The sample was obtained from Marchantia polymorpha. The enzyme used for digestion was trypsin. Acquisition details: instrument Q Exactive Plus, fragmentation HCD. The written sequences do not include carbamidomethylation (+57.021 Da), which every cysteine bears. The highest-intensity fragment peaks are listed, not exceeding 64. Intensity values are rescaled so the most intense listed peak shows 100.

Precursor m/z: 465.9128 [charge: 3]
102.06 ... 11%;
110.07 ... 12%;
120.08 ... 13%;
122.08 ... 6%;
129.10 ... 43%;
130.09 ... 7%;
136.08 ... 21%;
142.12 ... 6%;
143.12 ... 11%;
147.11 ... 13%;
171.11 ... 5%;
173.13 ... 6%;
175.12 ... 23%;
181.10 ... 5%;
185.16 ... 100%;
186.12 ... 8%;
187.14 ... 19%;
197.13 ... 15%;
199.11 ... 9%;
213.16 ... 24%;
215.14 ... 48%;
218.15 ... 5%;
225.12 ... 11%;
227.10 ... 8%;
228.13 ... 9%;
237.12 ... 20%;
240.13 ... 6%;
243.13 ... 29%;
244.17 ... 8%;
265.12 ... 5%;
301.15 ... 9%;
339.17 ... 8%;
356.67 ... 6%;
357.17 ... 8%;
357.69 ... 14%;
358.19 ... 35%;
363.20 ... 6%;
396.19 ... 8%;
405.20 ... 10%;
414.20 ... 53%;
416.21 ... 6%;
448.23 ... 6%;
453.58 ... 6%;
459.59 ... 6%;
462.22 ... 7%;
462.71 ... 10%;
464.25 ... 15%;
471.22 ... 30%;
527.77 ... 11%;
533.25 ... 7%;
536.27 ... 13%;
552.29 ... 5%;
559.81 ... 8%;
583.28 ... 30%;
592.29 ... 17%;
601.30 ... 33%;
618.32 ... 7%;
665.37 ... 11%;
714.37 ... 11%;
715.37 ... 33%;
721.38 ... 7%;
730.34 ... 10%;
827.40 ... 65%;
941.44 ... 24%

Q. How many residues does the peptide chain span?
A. 12 residues long.

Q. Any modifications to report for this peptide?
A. Modifications to report: none.

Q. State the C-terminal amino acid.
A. Arginine, written R.

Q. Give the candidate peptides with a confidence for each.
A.
#1 VIEINPEHTTSR	99%

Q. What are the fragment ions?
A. 102.06 (immonium E) | 110.07 (immonium H) | 175.12 (y1) | 185.16 (a2) | 199.11 (int. PE-CO) | 213.16 (b2) | 215.14 (int. IE-CO) | 225.12 (int. IE-H2O) | 227.10 (int. PE) | 228.13 (int. IN) | 243.13 (int. IE) | 301.15 (y5^2+) | 339.17 (int. EIN-H2O) | 356.67 (y6-H2O^2+) | 357.17 (int. EIN) | 363.20 (y3) | 405.20 (y7-H2O^2+) | 414.20 (y7^2+) | 462.22 (y8-H2O^2+) | 462.71 (y8-NH3^2+) | 464.25 (y4) | 471.22 (y8^2+) | 527.77 (y9^2+) | 583.28 (y10-H2O^2+) | 592.29 (y10^2+) | 601.30 (y5) | 730.34 (y6) | 827.40 (y7) | 941.44 (y8)

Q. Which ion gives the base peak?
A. m/z 185.16 is identified as a2, representing the first 2 residues (VI), charge 1+, minus CO.

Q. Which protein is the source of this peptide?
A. J domain-containing protein (Mp_zg00390, A0A679DXU7), residues 137 to 148; it is shared, with other genes numbering 1.

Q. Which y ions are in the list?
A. y1, y3, y4, y5, y6, y7, y8, y9 and y10.

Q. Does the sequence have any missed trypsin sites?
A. No site was missed.